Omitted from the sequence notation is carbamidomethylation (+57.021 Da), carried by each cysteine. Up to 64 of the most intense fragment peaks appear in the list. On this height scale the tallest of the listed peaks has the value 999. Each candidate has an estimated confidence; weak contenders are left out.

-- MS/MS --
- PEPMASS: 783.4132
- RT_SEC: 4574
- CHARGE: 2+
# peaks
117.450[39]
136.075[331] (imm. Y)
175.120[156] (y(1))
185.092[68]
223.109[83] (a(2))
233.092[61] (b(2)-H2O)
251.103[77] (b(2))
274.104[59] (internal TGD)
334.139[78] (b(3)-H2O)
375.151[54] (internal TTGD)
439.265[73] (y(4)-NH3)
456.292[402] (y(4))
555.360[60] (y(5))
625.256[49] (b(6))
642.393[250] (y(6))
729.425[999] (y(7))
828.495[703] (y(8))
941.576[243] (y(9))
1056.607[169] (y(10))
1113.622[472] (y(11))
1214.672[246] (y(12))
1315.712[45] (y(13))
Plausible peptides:
- YSTTGDLVSSVPLAR (firm, 99%)
Mods: none
Intensity explained: 98%
Cleavages seen: 11 of 14
Observed mass: 1564.812 Da
Stretches of unproven order: Y1-S2, P12-A14

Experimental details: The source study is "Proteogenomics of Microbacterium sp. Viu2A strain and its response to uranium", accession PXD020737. Derived from Microbacterium sp. The protease used was trypsin. Mass spectrometer used: Q Exactive HF.